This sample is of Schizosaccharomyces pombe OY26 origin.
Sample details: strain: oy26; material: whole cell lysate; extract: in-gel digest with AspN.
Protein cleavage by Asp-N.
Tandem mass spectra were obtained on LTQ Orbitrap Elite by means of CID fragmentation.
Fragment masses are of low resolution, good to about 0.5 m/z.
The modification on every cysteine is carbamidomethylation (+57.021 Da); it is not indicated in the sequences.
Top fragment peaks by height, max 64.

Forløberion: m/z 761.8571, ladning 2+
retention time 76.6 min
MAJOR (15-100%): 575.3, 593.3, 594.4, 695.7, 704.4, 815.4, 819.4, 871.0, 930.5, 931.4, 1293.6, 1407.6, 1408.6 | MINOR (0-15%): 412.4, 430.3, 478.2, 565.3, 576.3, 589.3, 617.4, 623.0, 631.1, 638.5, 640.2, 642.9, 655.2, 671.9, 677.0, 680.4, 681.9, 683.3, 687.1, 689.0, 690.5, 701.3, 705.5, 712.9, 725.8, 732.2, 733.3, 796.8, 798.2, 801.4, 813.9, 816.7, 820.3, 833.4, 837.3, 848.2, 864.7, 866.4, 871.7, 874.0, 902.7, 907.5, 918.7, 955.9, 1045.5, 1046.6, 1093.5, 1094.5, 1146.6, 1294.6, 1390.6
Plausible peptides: {"DSKVYPEPETFNP": "98%"}
PTMs: none
Formula: C69H99N15O24
Monoisotopic mass: 1521.6987 Da
Explained intensity: 69%
From protein: C-22 sterol desaturase ERG5 (erg5, O13820)
Residues: 423-435
Measured neutral mass: 1521.700 Da
Peak labels:
* 412.4 = b4-H2O
* 430.3 = b4
* 478.2 = y4
* 565.3 = a5
* 575.3 = b5-H2O
* 589.3 = y5-H2O
* 593.3 = b5
* 594.4 = b5 iso1
* 690.5 = b6
* 704.4 = y6
* 705.5 = y6 iso1
* 801.4 = b7-H2O
* 815.4 = y7-H2O
* 819.4 = b7
* 820.3 = b7 iso1
* 833.4 = y7
* 930.5 = y8
* 931.4 = y8 iso1
* 1045.5 = b9
* 1046.6 = b9 iso1
* 1093.5 = y9
* 1094.5 = y9 iso1
* 1146.6 = b10
* 1293.6 = b11
* 1294.6 = b11 iso1
* 1407.6 = y12 or b12